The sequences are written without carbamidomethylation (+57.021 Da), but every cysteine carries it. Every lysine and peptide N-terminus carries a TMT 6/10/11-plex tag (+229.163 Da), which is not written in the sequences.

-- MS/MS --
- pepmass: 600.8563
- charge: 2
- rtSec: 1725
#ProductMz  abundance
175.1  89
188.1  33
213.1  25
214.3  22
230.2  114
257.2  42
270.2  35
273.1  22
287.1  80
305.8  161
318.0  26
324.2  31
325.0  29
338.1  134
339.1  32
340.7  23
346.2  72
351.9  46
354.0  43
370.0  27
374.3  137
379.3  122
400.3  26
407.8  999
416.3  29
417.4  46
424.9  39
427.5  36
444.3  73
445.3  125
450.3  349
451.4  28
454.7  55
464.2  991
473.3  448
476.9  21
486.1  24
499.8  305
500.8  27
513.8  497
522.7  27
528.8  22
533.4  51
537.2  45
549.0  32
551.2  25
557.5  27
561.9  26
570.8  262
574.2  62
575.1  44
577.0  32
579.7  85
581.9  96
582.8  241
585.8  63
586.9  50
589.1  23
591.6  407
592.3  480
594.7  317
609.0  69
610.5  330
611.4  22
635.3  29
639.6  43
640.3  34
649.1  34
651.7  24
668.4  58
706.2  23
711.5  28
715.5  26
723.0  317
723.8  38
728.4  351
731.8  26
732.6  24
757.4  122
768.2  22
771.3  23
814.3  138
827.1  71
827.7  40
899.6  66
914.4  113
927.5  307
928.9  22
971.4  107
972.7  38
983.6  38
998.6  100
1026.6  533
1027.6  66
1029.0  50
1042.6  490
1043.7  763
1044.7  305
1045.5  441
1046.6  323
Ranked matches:
* GSVHFGLVR | confident
PTMs: only the fixed ones
Chemical formula: C52[13C]4H90N15[15N]O13
Share of listed intensity explained: 44%
Cleavages seen: 8 of 8
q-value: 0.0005
Neutral mass: 1199.698 Da
Residues whose order the peaks leave open: none
What each peak is: {"y1": 175.1, "y2-NH3": 257.2, "b4++": 305.8, "a2": 346.2, "b2": 374.3, "b5++": 379.3, "b6++": 407.8, "y4": 444.3, "a3": 445.3, "b7++": 464.2, "b3": 473.3, "b8++": 513.8, "b4": 610.5, "b4 M+1": 611.4, "y6": 728.4, "b5": 757.4, "b6": 814.3, "a7": 899.6, "y8": 914.4, "b7": 927.5, "a8": 998.6, "b8": 1026.6, "b8 M+1": 1027.6}

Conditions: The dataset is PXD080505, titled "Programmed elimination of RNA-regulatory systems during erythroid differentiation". Species listed for the study: Homo sapiens and Mus musculus. Sample details: material: sorted blood reticulocytes; method: TMT multiplexed, SPS-MS3 with FAIMS; fraction: BPRP fraction 11. Proteolysis: trypsin. Acquired with CID fragmentation. Expect fragment mass errors of up to 0.5 m/z.